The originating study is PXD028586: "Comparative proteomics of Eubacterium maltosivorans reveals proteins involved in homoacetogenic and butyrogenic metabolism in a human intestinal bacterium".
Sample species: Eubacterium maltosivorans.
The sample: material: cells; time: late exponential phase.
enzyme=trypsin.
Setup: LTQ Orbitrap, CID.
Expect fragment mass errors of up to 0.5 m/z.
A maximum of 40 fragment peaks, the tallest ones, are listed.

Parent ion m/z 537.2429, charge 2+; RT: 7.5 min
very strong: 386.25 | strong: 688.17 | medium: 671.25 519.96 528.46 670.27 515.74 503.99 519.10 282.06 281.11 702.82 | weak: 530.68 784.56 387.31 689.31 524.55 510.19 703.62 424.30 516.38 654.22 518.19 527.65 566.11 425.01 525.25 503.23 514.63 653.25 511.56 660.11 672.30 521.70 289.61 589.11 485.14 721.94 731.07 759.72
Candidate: DC(+71.04)NQGVPNR
Confidence: 95%
Lower-ranked matches: none close
Modified residues: propionamide on C2
Formula: C41H68N16O16S
Theoretical neutral mass: 1072.4720 Da
Precursor error: -0.7 ppm
Matched intensity: 64%
Backbone bonds with an ion: 2 of 8
Protein: Vitamin B12-dependent ribonucleotide reductase (CPZ25_002855, A0A4P9C4M6)
Protein positions: 787-795
Species: Eubacterium maltosivorans
Precursor neutral mass: 1072.471 Da
Order not shown by the fragments: D1-G5, P7-R9
Ions assigned:
386.25,y3+
688.17,b6+
671.25,b6-NH3+
528.46,parent-H2O++
670.27,y6+ or b6-H2O+
387.31,y3+ M+1
689.31,b6+ M+1
525.25,y5-NH3+
653.25,y6-NH3+
672.30,b6-NH3+ M+1
589.11,b5+